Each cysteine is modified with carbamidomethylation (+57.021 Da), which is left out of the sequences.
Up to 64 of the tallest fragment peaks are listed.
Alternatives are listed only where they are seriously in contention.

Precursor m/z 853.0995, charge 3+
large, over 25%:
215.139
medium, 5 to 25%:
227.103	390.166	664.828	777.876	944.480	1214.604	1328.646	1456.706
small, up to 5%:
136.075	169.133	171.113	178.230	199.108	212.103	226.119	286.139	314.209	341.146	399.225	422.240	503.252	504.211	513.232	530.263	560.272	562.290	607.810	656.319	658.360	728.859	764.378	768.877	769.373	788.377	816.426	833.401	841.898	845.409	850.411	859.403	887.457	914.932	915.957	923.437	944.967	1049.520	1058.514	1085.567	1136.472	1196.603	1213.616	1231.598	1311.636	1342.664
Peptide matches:
1) GAPPSTFKGTPTAENPEYLGLDVPV, probability 90%
Mods: none
Precursor error: +0.7 ppm
Intensity explained: 68%
Bonds covered: 9 of 24
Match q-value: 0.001
From protein: Receptor tyrosine-protein kinase erbB-2 (ERBB2, P04626)
Organism: Homo sapiens
Precursor neutral mass: 2556.277 Da
Residues the ladder does not order: G1-P3, P4-T10, P11-A13, P16-E17, L19-D22, P24-V25
Annotation:
imm. Y 136.075
internal-LG 171.113
internal-TP 199.108
internal-NP 212.103
y2+ 215.139
b3+ 226.119
internal-PE 227.103
internal-PST 286.139
y3+ 314.209
internal-ENP 341.146
internal-PEY 390.166
internal-LGLD 399.225
internal-PEYL 503.252
internal-NPEY 504.211
internal-PTAEN 513.232
internal-PPSTF 530.263
internal-PEYLG 560.272
internal-PPSTFK 658.360
b15++ 728.859
b16-NH3++ 768.877
b16-NH3++ 13C 769.373
b17-NH3++ 833.401
b17++ 841.898
b18-NH3++ 914.932
b18++ 923.437
b10+ 944.480
b13-NH3+ 1196.603
b13+ 1213.616
b14+ 1342.664
b15+ 1456.706

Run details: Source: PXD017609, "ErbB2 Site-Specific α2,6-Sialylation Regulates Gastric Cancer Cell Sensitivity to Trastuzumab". In terms of species, the sample is from Homo sapiens. The study maps site-specific N-glycosylation of the ErbB2 receptor in gastric cancer cells and asks how ST6Gal1-mediated alpha2,6-sialylation affects trastuzumab sensitivity. ErbB2 was immunoprecipitated from NCI-N87 wild-type and three CRISPR ST6GAL1 knockout clones (two biological replicates), gel-purified and analysed by glycoproteomics. ErbB2 immunoprecipitation, SDS-PAGE, ~185 kDa band excised, reduced, alkylated, in-gel trypsin digestion; nanoLC C18 on Orbitrap Fusion Lumos, top-10 DDA with HexNAc oxonium ion (m/z 204.087) triggered stepped HCD and CID. Sample details: material: ErbB2 immunoprecipitate, gel band. The peptides come from proteins digested with trypsin. Precursors were fragmented using HCD.